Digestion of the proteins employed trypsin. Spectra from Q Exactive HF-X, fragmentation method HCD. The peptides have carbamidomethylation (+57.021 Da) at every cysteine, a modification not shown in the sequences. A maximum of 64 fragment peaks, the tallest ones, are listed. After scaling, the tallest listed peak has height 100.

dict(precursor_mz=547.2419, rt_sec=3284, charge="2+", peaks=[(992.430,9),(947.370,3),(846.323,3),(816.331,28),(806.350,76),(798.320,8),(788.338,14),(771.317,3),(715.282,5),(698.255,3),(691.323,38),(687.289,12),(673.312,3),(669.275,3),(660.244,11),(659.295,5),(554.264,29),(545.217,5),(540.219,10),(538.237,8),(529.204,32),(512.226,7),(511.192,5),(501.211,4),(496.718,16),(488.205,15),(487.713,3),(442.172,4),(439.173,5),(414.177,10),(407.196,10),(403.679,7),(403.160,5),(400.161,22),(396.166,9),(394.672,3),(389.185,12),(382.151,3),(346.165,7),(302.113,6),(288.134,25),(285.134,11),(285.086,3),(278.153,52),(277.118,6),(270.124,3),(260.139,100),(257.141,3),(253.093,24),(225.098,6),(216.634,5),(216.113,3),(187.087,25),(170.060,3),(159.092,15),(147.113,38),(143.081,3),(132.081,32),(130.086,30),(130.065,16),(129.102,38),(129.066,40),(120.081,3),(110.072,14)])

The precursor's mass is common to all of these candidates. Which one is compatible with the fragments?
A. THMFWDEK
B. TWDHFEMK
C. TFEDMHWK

Answer: B, TWDHFEMK. A count of matched b and y ions gives 4 for A, 16 for B and 4 for C.

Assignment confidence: 99%
Peaks accounted for: imm H = 110.072, imm F = 120.081, y1-H2O = 129.102, y1-NH3 = 130.086, y1 = 147.113, imm W = 159.092, int(DH-CO) = 225.098, int(DH) = 253.093, int(HF-CO) = 257.141, a2 = 260.139, b2-H2O = 270.124, int(FE) = 277.118, y2 = 278.153, int(HF) = 285.134, b2 = 288.134, int(WD) = 302.113, y5 2+ = 346.165, y3-H2O = 389.185, y6-H2O 2+ = 394.672, int(HFE-H2O) = 396.166, int(DHF) = 400.161, b3 = 403.160, y6 2+ = 403.679, y3 = 407.196, int(HFE) = 414.177, int(WDH) = 439.173, y7-H2O 2+ = 487.713, y7-NH3 2+ = 488.205, y7 2+ = 496.718, a4 = 512.226, int(DHFE) = 529.204, precursor-H2O 2+ = 538.237, b4 = 540.219, int(HFEM) = 545.217, y4 = 554.264, a5 = 659.295, b5-H2O = 669.275, y5-H2O = 673.312, b5 = 687.289, y5 = 691.323, y6-H2O = 788.338, b6-H2O = 798.320, y6 = 806.350, b6 = 816.331, b7 = 947.370, y7 = 992.430